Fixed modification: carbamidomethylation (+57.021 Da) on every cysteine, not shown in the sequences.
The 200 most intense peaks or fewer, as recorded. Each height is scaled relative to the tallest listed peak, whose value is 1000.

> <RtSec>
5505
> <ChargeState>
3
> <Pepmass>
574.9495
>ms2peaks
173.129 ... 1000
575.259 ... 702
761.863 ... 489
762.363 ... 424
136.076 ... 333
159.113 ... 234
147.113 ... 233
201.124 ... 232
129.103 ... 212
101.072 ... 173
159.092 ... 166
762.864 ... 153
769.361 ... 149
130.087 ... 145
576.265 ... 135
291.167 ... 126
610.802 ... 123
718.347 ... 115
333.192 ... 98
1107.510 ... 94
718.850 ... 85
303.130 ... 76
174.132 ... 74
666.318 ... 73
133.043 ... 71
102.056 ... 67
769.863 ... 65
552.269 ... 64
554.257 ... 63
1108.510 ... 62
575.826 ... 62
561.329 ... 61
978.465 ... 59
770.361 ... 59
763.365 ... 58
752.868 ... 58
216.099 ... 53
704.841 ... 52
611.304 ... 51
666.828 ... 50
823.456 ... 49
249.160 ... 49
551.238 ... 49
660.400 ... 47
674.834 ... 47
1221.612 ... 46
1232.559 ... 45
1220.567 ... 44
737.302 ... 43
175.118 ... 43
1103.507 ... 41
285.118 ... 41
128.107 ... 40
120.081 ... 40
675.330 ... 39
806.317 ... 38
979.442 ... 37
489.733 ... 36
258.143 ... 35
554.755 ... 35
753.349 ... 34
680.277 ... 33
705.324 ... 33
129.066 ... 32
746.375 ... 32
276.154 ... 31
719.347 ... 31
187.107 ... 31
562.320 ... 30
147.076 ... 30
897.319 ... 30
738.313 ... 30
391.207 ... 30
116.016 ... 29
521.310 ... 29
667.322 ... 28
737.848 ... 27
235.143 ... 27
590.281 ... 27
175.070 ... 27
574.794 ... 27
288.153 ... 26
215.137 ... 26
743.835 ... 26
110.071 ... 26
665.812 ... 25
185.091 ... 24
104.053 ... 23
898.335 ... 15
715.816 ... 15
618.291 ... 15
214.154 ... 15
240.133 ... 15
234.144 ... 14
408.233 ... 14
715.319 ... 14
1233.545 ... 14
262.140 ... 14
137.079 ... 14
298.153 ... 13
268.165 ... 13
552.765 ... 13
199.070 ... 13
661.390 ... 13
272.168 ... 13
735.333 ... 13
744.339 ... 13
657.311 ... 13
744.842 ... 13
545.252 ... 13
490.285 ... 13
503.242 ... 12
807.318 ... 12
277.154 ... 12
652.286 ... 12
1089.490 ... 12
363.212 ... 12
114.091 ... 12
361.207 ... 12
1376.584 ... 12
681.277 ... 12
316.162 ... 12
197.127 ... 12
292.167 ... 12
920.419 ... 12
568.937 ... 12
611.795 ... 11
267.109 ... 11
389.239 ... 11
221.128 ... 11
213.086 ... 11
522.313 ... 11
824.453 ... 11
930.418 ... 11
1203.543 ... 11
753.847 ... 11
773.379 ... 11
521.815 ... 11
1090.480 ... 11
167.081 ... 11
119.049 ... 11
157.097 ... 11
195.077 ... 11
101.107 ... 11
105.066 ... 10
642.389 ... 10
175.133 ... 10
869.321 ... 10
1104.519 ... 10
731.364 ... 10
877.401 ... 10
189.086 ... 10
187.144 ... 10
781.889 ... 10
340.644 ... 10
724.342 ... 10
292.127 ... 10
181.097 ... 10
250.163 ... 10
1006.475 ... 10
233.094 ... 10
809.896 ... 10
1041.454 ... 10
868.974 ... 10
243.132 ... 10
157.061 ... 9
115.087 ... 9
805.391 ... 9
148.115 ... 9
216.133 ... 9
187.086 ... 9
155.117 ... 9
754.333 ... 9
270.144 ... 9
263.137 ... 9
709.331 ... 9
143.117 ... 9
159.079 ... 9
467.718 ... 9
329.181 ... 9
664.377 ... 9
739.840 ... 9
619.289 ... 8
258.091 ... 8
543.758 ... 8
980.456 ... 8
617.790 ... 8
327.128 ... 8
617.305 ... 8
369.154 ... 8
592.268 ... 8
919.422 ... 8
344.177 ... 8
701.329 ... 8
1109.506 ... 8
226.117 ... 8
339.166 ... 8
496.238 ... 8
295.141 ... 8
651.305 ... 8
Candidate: SLSSQIETMRSPDGSK (confidence 99%)
Calculated monoisotopic mass: 1721.8254 Da
Source protein: Collagen alpha-2(V) chain (COL5A2, P05997)
Position in protein: 1274-1289
Organism: Homo sapiens
Peak identities: 101.072 Imm-Q | 101.107 Imm-K | 102.056 Imm-E | 104.053 Imm-M | 129.103 y1-H2O | 130.087 y1-NH3 | 147.076 int. SS-CO | 147.113 y1 | 148.115 y1 isotope | 157.061 int. SS-H2O | 157.097 int. SP-CO | 167.081 int. SP-H2O | 173.129 a2 | 174.132 a2 isotope | 175.070 int. SS | 185.091 int. SP | 201.124 b2 | 213.086 int. PD | 215.137 int. IE-CO | 216.099 int. SQ | 216.133 y2-H2O | 233.094 int. TM | 234.144 y2 | 243.132 int. IE | 270.144 b3-H2O | 285.118 int. SSQ-H2O | 288.153 b3 | 291.167 y3 | 292.167 y3 isotope | 303.130 int. SSQ | 329.181 int. SQI | 489.733 y9++ | 503.242 b5 | 545.252 y10-H2O++ | 554.257 y10++ | 554.755 y10++ isotope | 568.937 precursor-H2O+++ | 590.281 y6 | 610.802 b11++ | 611.304 b11++ isotope | 666.318 y12-NH3++ | 674.834 y12++ | 675.330 y12++ isotope | 709.331 y13-H2O++ | 718.347 y13++ | 718.850 y13++ isotope | 719.347 y13++ 2nd isotope | 746.375 y7 | 752.868 y14-H2O++ | 753.349 y14-NH3++ | 753.847 y14-NH3++ isotope | 761.863 y14++ | 762.363 y14++ isotope | 762.864 y14++ 2nd isotope | 763.365 y14++ 3rd isotope | 809.896 y15-NH3++ | 978.465 y9 | 1089.490 y10-H2O | 1090.480 y10-NH3 | 1107.510 y10 | 1108.510 y10 isotope | 1109.506 y10 2nd isotope

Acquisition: The sample was prepared from Homo sapiens. Recorded for this sample: material: cells; extract: HLA class I bound peptides (immunoprecipitation); fraction: SCX fraction 2. The peptide ions were fragmented by HCD.